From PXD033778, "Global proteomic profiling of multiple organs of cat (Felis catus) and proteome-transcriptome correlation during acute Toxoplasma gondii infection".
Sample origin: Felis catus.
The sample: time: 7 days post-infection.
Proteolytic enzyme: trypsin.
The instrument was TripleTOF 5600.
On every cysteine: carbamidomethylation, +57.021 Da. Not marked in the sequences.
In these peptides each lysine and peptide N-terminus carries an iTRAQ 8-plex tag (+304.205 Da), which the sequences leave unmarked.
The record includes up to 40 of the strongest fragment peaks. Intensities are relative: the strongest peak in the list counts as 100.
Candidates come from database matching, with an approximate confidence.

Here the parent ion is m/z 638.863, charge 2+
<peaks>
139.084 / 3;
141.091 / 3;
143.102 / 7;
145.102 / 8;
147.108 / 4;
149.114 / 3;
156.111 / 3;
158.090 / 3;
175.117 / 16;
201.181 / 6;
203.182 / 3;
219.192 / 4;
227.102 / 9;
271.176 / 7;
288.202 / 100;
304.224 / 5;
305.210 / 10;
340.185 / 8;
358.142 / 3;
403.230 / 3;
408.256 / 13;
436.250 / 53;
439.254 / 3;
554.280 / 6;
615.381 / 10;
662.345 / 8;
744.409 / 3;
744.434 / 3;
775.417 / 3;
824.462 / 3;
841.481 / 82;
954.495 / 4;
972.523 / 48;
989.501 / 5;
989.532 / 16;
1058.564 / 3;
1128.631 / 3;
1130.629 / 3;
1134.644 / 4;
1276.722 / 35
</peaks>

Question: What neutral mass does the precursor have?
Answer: The neutral mass is 1275.711 Da, from (m/z − 1.00728) × 2.

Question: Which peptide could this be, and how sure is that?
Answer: MPELVDLR
Confidence: high

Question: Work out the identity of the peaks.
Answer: y1-NH3 (158.090) | y1 (175.117) | internal PE (227.102) | y2-NH3 (271.176) | y2 (288.202) | whole tag (305.210) | internal PEL (340.185) | y3 (403.230) | a1 (408.256) | b1 (436.250) | internal PELV (439.254) | internal PELVD (554.280) | y5 (615.381) | b3 (662.345) | y6 (744.434) | b4 (775.417) | y7-NH3 (824.462) | y7 (841.481) | b6 (989.532) | p (1276.722)

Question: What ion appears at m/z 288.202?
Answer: Ion y2 is the peak at m/z 288.202: the last 2 residues (LR), charge 1+.

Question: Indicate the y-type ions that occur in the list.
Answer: y1, y2, y3, y5, y6 and y7.